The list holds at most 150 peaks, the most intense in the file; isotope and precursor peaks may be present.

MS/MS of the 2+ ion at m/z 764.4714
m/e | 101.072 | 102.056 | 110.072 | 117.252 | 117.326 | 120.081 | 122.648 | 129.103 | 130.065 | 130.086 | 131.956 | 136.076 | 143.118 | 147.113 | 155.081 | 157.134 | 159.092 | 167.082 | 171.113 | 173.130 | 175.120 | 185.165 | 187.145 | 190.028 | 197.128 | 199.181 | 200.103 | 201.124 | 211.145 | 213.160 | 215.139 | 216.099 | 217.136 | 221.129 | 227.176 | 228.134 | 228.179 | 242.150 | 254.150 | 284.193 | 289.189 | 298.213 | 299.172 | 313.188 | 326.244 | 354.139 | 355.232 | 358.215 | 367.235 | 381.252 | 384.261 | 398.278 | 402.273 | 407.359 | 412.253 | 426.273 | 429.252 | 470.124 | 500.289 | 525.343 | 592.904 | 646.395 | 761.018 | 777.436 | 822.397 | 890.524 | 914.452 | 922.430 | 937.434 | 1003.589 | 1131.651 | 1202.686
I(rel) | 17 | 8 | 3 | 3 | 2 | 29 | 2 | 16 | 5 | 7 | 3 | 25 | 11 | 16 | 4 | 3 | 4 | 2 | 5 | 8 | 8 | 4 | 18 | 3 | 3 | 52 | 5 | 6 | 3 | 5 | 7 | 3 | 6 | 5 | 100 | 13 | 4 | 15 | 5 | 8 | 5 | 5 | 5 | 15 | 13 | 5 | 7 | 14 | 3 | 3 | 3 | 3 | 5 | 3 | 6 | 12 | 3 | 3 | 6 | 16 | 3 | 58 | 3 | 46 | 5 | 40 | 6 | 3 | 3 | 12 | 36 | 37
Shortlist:
1. ILVAGALIMPFLAAK (secure, 99%)
Formula: C74H126N16O16S
Precursor error: +1.6 ppm
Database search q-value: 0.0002
Protein match: Phosphoglycerate kinase (Tb11.22.0003, Q386S1)
Protein positions: 302-316
Species: Trypanosoma brucei
Interpreted peaks: 147.113 (y1), 289.189 (y3), 402.273 (y4), 646.395 (y6), 777.436 (y7), 890.524 (y8), 1003.589 (y9), 1131.651 (y11), 1202.686 (y12), 227.176 (b2), 326.244 (b3), 525.343 (b6), 129.103 (y1-H2O), 130.086 (y1-NH3), 201.124 (y2-NH3), 384.261 (y4-H2O), 199.181 (a2), 143.118 (int VA-CO), 171.113 (int VA), 185.165 (int LV-CO), 200.103 (int AGA), 213.160 (int LV), 228.134 (int VAG), 242.150 (int GAL), 298.213 (int ALI), 299.172 (int VAGA), 313.188 (int AGAL), 355.232 (int GALI), 358.215 (int LIM), 429.252 (int ALIM), 500.289 (int PFLAA), 120.081 (imm. F), 228.179 (b2 13C)

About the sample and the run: The analysed material came from Trypanosoma brucei. Experimental condition: material: cells; time: bloodstream form. Proteolytic enzyme: trypsin. Source instrument: Q Exactive. Fragment m/z values are singly charged equivalents where a charge could be assigned, and as recorded otherwise.